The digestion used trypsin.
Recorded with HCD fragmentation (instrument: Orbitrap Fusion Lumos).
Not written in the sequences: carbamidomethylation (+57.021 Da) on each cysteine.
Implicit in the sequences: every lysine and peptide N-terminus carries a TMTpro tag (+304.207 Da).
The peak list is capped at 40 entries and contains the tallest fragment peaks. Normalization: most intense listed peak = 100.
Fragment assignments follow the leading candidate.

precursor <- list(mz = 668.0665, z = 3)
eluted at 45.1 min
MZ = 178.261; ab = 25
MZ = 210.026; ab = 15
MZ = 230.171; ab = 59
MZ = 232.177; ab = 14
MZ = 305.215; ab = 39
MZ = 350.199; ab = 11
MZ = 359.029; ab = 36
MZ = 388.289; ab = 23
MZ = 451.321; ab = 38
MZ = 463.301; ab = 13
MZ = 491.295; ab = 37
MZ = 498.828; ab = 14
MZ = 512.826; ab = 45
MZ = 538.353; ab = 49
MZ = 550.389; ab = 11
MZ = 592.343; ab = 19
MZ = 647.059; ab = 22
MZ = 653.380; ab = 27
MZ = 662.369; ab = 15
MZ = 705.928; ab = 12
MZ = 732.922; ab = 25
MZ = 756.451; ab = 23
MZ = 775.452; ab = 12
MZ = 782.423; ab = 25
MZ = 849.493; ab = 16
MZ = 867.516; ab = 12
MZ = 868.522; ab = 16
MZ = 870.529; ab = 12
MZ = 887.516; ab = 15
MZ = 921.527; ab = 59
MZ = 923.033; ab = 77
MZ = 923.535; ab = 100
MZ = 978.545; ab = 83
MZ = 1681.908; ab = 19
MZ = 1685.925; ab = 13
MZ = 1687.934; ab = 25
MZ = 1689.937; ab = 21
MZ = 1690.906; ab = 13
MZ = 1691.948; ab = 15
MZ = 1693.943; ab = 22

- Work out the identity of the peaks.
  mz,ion
451.321,y1+ +K
538.353,y2+ +S
653.380,y3+ +D
782.423,y4+ +E
978.545,y6+ +PV
705.928,y7++ +K
756.451,y8++ +T
491.295,b1+ +W
592.343,b2+ +T
512.826,b3++ +K
732.922,b7++
463.301,a1+
305.215,tag ion

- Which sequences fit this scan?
  #1 WTKPVEDSK	99%

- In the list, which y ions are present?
  y1, y2, y3, y4, y6, y7 and y8.

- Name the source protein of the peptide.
  NADH dehydrogenase (Ubiquinone) flavoprotein 3 (Ndufv3, Q91WP8), residues 233 to 241.